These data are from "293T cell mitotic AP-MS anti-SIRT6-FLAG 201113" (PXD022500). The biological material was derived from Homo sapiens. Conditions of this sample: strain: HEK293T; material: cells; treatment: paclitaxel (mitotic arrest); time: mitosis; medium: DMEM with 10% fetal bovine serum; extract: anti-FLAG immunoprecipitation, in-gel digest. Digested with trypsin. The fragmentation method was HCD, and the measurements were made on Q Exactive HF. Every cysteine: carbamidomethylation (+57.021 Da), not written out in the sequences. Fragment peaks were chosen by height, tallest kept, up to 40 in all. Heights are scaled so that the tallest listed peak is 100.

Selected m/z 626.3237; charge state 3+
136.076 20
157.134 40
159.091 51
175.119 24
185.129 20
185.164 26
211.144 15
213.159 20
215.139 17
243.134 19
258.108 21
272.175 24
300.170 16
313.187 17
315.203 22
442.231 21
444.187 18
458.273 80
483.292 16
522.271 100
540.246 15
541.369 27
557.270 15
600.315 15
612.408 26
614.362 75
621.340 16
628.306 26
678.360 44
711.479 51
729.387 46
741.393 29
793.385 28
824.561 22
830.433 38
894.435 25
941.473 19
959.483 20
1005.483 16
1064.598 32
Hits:
1. ALQEWILETDGVSLM[Oxidation]R | 0.99
Modifications: oxidation on M15
Chemical formula: C82H133N21O27S
Precursor error: +4.9 ppm
Cleavages seen: 11 of 15
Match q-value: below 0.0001
Protein: DNA-directed RNA polymerase II subunit RPB1 (POLR2A, P24928)
Organism: Homo sapiens
Observed mass: 1875.949 Da
Order not shown by the fragments: A1-L2, L7-E8, S13-M15
Ions assigned: 522.27 y(4), 458.27 y(4)-64, 614.36 y(6)-64, 159.09 immonium W, 729.39 y(7)-64, 678.36 y(6), 157.13 a(2), 830.43 y(8)-64, 741.39 b(6), 793.39 y(7), 628.31 b(5), 894.44 y(8), 175.12 y(1), 442.23 b(4), 959.48 y(9)-64, 185.13 b(2), 444.19 internal QEW, 313.19 b(3), 621.34 y(5), 557.27 internal LQEW, 600.32 a(5)